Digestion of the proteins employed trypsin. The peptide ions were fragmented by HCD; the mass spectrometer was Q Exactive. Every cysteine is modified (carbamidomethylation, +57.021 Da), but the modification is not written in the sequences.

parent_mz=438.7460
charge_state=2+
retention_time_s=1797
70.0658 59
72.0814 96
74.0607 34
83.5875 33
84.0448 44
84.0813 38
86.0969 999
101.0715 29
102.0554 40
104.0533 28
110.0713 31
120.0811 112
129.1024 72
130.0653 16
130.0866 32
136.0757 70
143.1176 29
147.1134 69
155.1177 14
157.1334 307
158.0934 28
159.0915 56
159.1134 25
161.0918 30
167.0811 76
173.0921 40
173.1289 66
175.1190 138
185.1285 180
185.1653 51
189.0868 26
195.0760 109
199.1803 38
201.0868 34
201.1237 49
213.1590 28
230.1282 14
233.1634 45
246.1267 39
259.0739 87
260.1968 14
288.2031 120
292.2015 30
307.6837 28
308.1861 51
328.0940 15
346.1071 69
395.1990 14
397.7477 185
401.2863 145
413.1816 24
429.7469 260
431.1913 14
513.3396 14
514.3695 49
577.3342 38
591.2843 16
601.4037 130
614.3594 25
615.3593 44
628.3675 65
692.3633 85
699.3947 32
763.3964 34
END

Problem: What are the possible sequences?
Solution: LADGLM[Oxidation]LK
Probability correct: 99%

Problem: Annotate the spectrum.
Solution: y1 at 147.1134, y2 at 260.1968, y5 at 577.3342, y6 at 692.3633, y7 at 763.3964, b2 at 185.1285, y1-18 at 129.1024, y1-17 at 130.0866, y5-64 at 513.3396, y6-64 at 628.3675, a2 at 157.1334, parent-18^2+ at 429.7469, immonium K-17 at 84.0813, immonium L/I at 86.0969, immonium M at 104.0533

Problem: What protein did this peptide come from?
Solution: Uncharacterized protein (PSYICH_LOCUS665, A0A9P0CKB1), residues 453 to 460.